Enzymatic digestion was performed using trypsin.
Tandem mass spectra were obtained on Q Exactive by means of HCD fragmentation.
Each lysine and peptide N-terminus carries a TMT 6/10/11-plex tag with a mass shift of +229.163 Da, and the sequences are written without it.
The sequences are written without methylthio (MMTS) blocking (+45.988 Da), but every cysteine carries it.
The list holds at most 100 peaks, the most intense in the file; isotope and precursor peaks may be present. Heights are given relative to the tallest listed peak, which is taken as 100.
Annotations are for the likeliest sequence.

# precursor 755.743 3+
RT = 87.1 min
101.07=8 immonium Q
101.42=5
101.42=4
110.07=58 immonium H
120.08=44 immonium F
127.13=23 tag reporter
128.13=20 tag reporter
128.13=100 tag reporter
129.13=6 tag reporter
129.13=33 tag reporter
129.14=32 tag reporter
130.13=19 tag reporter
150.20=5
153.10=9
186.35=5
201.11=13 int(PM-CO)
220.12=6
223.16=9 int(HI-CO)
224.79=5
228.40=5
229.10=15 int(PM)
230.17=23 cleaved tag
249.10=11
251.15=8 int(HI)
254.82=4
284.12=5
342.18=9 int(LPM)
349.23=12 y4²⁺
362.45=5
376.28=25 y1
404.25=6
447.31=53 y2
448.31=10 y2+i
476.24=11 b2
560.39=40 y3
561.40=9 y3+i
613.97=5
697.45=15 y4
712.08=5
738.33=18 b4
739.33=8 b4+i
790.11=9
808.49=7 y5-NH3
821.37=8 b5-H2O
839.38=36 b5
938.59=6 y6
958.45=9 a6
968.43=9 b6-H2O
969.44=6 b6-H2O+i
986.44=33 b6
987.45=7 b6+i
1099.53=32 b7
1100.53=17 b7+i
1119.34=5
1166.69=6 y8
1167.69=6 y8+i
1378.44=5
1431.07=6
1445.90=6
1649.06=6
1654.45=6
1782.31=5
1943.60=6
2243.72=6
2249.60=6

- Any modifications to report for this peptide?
  No.

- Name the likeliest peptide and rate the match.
  MDFDTFLPMLQHIAK, probability 99%

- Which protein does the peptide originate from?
  Myosin light chain 3 (MYL3, A0A5F9C659), residues 178 to 192.